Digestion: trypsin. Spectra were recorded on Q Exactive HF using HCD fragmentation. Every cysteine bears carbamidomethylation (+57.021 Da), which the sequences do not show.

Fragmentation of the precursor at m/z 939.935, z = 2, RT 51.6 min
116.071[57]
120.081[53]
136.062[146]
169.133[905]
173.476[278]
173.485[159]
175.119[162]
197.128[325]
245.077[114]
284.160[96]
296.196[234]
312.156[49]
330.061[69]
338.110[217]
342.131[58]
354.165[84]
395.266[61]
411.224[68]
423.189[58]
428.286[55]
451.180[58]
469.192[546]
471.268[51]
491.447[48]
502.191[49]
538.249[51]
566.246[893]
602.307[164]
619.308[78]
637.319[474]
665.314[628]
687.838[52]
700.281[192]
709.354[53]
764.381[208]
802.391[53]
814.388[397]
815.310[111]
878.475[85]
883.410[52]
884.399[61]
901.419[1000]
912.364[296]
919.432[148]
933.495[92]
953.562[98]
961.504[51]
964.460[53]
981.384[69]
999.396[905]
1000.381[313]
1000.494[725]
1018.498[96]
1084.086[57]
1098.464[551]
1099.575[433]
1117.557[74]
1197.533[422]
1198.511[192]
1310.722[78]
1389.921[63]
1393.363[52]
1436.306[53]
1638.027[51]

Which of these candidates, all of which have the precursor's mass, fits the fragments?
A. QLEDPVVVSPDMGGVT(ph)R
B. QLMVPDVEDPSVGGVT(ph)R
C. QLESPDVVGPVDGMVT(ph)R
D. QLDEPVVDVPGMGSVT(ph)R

A, peptide QLEDPVVVSPDMGGVT(ph)R. In terms of matched b and y ions, the counts are 7 for A, 1 for B, 1 for C and 3 for D.

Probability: 99%
Annotated peaks: 175.119 (y1), 700.281 (y6), 815.310 (y7), 912.364 (y8), 999.396 (y9), 1098.464 (y10), 1197.533 (y11), 471.268 (y5-H3PO4), 602.307 (y6-H3PO4), 814.388 (y8-H3PO4), 901.419 (y9-H3PO4), 981.384 (y9-H2O), 1000.494 (y10-H3PO4), 354.165 (b3-NH3), 469.192 (b4-NH3), 566.246 (b5-NH3), 665.314 (b6-NH3), 764.381 (b7-NH3), 169.133 (int PV-CO), 197.128 (int PV), 245.077 (int ED), 284.160 (int VSP), 296.196 (int PVV), 312.156 (int DPV), 338.110 (int GVT(ph)), 342.131 (int EDP), 395.266 (int PVVV), 411.224 (int DPVV)